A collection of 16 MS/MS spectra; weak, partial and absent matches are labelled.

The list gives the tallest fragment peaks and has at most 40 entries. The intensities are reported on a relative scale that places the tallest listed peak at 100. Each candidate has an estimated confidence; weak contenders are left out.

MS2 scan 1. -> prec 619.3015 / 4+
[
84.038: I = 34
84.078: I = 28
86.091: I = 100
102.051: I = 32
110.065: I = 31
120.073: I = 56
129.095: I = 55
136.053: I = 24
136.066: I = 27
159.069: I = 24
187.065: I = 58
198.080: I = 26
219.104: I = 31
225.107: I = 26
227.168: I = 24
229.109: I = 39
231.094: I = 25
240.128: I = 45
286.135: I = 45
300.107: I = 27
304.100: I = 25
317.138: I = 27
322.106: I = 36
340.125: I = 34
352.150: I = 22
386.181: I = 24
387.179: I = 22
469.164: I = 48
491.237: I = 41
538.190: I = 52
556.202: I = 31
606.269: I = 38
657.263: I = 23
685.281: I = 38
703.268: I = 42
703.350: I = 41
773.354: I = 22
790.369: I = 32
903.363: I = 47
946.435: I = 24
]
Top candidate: DSHESFAELDAVIIGVSPDSQEK with an M+1 precursor
Chance of being right: 0.90
Next best: none found
Monoisotopic mass: 2472.1656 Da | Explained intensity: 27% | Backbone bonds with an ion: 9 of 22 | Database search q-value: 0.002
Fragment assignments:
y4 491.237
y5 606.269
y7 790.369
y9 946.435
b3 340.125
b4 469.164
b5 556.202
b6 703.268
b8 903.363
b5-H2O 538.190

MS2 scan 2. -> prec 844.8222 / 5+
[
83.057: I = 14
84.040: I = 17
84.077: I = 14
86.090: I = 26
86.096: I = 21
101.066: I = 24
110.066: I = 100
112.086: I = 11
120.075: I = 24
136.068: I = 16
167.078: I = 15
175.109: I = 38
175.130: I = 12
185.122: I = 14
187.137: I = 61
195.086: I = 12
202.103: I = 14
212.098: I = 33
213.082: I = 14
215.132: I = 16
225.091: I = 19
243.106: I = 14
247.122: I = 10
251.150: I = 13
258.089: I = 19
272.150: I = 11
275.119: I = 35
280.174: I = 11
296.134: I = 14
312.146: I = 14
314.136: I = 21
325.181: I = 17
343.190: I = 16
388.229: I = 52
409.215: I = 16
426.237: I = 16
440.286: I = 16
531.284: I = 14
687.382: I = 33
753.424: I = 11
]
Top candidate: ATGSTVGVN(deam)QADFEVYDGEIFVIMGLSGSGKSTLVRMLNR
Chance of being right: 0.25
Next best: ATGSTVGVNQADFEVYDGEIFVIMGLSGSGKSTLVRMLNR with an M+1 precursor (0.25); ATGSTVGVNQ(deam)ADFEVYDGEIFVIMGLSGSGKSTLVRMLNR (0.05)
Fragment assignments for the leading candidate:
y14^2 753.424
Imm-L/I 86.096
Imm-R-NH3 112.086

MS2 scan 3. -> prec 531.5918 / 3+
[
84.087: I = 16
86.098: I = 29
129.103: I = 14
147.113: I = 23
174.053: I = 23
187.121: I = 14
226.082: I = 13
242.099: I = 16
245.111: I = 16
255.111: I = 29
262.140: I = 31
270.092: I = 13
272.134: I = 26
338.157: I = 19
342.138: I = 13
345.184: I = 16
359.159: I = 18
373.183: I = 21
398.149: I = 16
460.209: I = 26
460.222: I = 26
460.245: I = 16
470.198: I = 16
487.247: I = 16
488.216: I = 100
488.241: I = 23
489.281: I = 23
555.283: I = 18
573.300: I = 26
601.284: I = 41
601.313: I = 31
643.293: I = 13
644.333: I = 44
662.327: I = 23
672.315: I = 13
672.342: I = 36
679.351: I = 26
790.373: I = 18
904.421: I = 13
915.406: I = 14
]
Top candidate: DRSEIANQW(kyn)NLDK
Chance of being right: 0.85
Next best: none found
Monoisotopic mass: 1591.7590 Da | Explained intensity: 54% | Backbone bonds with an ion: 7 of 12 | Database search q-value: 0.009
Fragment assignments:
y1 147.113
y2 262.140
y5 679.351
b2 272.134
b4 488.216
b5 601.284
b6 672.342
y1-H2O 129.103
y2-NH3 245.111
y5-NH3 662.327
y6-NH3 790.373
y7-NH3 904.421
b2-NH3 255.111
b3-NH3 342.138
b4-H2O 470.198
a5 573.300
int. RSE 373.183
Imm-L/I 86.098

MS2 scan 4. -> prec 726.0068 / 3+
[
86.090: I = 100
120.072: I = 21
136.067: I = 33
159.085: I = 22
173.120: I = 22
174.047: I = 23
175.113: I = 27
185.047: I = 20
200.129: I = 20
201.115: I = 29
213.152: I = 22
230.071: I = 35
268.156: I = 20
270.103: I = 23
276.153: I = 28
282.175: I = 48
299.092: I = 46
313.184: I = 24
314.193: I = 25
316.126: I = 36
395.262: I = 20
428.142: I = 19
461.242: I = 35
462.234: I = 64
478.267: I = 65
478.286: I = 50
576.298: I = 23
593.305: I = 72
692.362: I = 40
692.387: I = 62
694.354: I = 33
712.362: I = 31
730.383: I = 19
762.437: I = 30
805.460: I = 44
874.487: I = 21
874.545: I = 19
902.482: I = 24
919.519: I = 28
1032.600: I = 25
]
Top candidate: DNSEYFEGSDLNLVDW(kyn)LR
Chance of being right: 0.40
Next best: none found
Fragment assignments:
y3 478.286
y4 593.305
y5 692.362
y6 805.460
y8 1032.600
y3-NH3 461.242
y7-NH3 902.482
b4-H2O 428.142

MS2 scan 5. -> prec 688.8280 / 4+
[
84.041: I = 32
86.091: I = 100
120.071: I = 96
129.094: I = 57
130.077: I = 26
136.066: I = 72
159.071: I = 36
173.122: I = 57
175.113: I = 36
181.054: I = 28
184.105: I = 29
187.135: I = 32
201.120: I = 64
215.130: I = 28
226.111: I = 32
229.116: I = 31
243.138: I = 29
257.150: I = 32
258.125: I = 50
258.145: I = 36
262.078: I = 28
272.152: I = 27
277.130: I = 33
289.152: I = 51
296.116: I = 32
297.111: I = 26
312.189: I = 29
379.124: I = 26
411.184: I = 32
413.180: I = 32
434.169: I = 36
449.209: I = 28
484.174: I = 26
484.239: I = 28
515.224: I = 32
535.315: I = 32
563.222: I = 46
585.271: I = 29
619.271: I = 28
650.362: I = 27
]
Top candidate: M(ox)TGAGFGGC(cam)TISIVKDEFVDDFIQK with an M+1 precursor
Chance of being right: 0.40
Next best: none found
Fragment assignments:
y4 535.315
y5 650.362
b5 434.169
y2-NH3 258.145
b6-H2O 563.222

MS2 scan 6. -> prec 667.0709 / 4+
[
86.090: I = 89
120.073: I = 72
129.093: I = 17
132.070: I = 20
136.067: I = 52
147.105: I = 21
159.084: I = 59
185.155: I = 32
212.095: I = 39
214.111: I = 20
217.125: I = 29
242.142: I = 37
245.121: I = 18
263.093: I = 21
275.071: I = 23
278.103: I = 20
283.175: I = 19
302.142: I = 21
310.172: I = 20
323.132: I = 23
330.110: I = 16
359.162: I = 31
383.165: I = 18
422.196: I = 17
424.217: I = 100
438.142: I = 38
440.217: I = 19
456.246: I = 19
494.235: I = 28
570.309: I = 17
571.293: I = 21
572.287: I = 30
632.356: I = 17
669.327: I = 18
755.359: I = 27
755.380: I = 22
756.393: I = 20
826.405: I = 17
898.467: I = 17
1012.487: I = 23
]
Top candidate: LQAGTVWVNC(cam)YNVFDAASPFGGYK with an M+1 precursor
Chance of being right: 0.60
Next best: LQAGTVWVNC(cam)YN(deam)VFDAASPFGGYK (0.15); LQAGTVWVN(deam)C(cam)YNVFDAASPFGGYK (0.10)
Fragment assignments for the leading candidate:
y2 310.172
y4 424.217
y5 571.293
y7 755.380
y8 826.405
y10 1012.487
b7 756.393
y9-H2O^2 440.217
int. NC(cam)Y 438.142

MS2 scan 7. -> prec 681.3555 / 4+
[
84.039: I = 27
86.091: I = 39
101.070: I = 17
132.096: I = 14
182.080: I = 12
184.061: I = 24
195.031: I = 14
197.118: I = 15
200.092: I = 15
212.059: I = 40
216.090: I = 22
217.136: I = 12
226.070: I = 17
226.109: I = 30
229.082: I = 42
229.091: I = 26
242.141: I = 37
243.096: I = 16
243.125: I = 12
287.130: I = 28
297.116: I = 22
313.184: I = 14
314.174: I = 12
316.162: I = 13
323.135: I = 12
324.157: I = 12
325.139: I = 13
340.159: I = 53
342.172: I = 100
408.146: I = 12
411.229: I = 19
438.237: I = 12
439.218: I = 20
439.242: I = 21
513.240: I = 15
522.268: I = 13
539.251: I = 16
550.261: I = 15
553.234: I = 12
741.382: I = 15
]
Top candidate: unassigned

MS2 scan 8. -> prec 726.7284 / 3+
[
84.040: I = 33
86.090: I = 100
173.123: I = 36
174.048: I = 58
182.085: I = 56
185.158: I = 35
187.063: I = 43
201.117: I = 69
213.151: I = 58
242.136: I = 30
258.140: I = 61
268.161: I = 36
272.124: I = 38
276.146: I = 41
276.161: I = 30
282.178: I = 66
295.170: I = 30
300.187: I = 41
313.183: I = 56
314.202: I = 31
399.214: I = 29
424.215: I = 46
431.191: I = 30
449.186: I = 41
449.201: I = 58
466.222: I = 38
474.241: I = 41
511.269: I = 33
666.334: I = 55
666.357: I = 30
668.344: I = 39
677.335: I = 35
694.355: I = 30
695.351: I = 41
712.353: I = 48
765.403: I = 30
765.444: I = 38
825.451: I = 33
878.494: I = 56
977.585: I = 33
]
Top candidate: QAIQSTTIAGETVIVSIW(kyn)EK
Chance of being right: 0.40
Next best: none found
Fragment assignments:
y3 466.222
y5 666.357
y6 765.403
y7 878.494
y8 977.585
y12^2 668.344
b3 313.183
y2-H2O 258.140
y3-NH3 449.201
b3-H2O 295.170
b4-NH3 424.215
b7-H2O 712.353
b8-H2O 825.451
int. IVS-H2O 282.178
int. IVS 300.187
int. TVI 314.202

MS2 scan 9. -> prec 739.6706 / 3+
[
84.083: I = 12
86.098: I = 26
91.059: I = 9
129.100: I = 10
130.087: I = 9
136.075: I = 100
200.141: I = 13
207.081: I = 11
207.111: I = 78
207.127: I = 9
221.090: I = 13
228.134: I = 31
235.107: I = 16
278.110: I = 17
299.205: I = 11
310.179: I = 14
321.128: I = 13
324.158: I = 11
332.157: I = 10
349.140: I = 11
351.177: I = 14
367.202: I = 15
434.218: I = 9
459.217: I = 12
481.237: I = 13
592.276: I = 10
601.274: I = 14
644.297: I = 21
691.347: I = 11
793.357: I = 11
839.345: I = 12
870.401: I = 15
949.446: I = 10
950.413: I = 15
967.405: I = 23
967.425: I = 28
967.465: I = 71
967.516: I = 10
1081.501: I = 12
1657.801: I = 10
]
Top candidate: AYGGIVVTAS(ph)HNPPEYNGYK
Chance of being right: 0.50
Next best: AYGGIVVT(ph)ASHNPPEYNGYK (0.40)
Fragment assignments for the leading candidate:
y2 310.179
y3 367.202
y4 481.237
y5 644.297
y7 870.401
y8 967.465
y9 1081.501
b2 235.107
y1-NH3 130.087
y8-H2O 949.446
y8-NH3 950.413
y10-NH3^2 601.274
y15-H3PO4 1657.801
a2 207.111
int. GGI 228.134
int. PPE 324.158
Imm-L/I 86.098
Imm-Y 136.075

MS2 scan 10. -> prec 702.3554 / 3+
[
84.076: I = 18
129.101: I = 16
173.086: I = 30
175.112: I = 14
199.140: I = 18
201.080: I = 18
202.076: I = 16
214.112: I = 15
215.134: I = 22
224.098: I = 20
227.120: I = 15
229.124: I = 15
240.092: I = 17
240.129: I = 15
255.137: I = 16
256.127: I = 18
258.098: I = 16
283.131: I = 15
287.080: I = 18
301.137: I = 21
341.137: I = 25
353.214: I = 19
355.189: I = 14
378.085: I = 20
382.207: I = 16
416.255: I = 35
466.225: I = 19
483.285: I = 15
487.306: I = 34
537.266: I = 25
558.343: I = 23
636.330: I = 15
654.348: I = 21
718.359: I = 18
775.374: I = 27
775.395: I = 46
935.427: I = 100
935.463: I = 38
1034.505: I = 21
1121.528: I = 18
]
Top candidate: AEGTTLVVVNSVC(cam)GC(cam)AAGLAR
Chance of being right: 0.90
Next best: none found
Monoisotopic mass: 2104.0405 Da | Explained intensity: 35% | Backbone bonds with an ion: 8 of 20
Fragment assignments:
y4 416.255
y5 487.306
y6 558.343
y7 718.359
y8 775.395
y9 935.427
y10 1034.505
y11 1121.528
b7-H2O 654.348

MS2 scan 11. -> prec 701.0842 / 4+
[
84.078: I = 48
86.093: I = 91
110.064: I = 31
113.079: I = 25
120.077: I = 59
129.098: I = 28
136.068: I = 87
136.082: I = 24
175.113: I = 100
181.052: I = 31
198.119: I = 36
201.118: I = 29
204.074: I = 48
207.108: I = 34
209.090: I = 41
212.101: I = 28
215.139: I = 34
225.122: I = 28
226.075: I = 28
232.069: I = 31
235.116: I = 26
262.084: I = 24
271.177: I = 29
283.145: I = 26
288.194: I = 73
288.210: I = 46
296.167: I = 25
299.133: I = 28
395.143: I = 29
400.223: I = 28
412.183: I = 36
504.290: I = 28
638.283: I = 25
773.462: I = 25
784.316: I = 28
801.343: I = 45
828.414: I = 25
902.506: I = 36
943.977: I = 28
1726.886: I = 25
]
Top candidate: NKADENEIC(cam)AYFTADREVAVSELR with an M+1 precursor
Chance of being right: 0.60
Next best: none found
Fragment assignments:
y2 288.210
y4 504.290
y7 773.462
y8 902.506
y14^2 828.414
y15 1726.886
y16^2 943.977
b7 801.343
y2-NH3 271.177
y3-NH3 400.223
b3-H2O 296.167
b4-NH3 412.183
b7-NH3 784.316
int. C(cam)AY 395.143

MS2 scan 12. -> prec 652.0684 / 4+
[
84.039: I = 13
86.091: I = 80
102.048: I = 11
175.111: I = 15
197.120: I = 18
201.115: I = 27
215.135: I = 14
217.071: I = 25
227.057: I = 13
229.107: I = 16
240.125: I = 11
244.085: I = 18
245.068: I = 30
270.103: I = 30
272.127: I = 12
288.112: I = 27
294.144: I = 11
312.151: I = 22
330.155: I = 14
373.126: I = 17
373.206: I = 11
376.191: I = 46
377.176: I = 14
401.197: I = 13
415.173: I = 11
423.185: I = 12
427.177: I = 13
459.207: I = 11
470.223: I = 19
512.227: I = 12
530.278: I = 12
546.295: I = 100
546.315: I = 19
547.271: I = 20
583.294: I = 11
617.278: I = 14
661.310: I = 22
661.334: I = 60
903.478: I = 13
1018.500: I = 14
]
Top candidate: ATDLQ(deam)SIQDEISALTDEIDGISNR
Chance of being right: 0.60
Next best: ATDLQSIQDEISALTDEIDGISNR with an M+1 precursor (0.20); ATDLQSIQ(deam)DEISALTDEIDGISNR (0.05)
Fragment assignments for the leading candidate:
y3 376.191
y5 546.295
y6 661.334
y9 1018.500
b4 401.197
b6 617.278
b5-H2O 512.227
a4 373.206
int. TDLQ(deam) 459.207

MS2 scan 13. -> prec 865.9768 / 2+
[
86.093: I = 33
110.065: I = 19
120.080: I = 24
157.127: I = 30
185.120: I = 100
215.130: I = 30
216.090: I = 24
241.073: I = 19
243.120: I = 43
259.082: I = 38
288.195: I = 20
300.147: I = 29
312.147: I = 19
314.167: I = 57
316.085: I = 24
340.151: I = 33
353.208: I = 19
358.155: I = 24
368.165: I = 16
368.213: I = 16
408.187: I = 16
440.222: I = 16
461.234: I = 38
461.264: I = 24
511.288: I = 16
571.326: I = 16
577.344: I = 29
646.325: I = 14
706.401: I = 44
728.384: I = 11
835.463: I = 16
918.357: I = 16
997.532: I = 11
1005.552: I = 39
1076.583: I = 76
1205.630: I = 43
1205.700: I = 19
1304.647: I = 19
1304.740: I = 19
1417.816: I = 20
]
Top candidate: ALEIVEAGIEEVW(kyn)IR
Chance of being right: 0.35
Next best: none found
Fragment assignments:
y4 577.344
y5 706.401
y8 1005.552
y9 1076.583
y10 1205.630
b3 314.167
y3-NH3 461.264

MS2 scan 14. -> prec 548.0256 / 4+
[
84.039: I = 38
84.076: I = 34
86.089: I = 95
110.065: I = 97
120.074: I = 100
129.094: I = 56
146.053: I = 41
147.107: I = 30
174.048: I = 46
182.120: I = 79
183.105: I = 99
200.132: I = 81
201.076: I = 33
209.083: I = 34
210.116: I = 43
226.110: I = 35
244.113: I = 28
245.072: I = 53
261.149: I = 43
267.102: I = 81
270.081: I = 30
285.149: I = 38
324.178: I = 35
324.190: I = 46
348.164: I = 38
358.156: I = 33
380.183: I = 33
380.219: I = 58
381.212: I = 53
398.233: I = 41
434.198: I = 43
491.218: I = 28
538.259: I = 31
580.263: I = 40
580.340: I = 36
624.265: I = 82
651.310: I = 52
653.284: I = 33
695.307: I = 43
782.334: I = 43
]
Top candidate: unassigned

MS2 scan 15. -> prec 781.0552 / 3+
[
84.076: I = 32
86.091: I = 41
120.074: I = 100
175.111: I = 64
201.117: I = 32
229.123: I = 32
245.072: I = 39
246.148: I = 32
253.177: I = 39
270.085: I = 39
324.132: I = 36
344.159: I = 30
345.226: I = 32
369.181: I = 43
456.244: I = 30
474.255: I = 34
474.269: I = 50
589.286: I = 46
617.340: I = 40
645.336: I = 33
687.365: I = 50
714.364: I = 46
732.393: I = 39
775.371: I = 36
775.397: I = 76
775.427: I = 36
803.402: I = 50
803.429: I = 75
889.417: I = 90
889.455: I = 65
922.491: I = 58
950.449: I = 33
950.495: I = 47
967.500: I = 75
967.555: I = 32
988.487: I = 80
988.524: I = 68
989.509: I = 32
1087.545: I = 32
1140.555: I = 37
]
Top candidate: RPDYISAFW(kyn)NVVNWDEVAR
Chance of being right: 0.85
Next best: none found
Monoisotopic mass: 2340.1287 Da | Explained intensity: 34% | Backbone bonds with an ion: 11 of 18 | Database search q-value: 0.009
Fragment assignments:
y3 345.226
y4 474.269
y5 589.286
y6 775.371
y7 889.417
y8 988.487
y9 1087.545
b3 369.181
b5 645.336
b7 803.402
b9 1140.555
y4-NH3^2 229.123
b6-H2O 714.364
a5 617.340

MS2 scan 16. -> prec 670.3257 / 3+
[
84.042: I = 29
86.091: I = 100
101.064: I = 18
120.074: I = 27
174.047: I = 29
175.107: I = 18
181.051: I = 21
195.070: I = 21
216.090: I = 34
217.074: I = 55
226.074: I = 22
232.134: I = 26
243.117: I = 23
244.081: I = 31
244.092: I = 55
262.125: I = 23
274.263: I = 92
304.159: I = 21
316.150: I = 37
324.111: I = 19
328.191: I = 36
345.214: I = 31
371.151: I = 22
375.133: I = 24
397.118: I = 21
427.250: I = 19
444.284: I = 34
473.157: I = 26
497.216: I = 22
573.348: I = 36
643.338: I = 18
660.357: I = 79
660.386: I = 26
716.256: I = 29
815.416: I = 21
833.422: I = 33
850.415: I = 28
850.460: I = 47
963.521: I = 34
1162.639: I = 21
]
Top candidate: NEMEETIAQIW(kyn)SEVLGR
Chance of being right: 0.40
Next best: none found
Fragment assignments:
y6 660.357
y8 963.521
b2 244.092
b3 375.133
y6-NH3 643.338
y7-NH3 833.422
b6-H2O 716.256
int. SEV 316.150

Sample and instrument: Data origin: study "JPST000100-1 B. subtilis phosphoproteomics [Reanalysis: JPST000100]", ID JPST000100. Organism: Bacillus subtilis. Bacterial protein digestion, phosphopeptide enrichment, LC-MS/MS on a TripleTOF 5600. Sample details: extract: phosphopeptide enrichment. Proteins were cut into peptides with trypsin. MS instrument: TripleTOF 5600.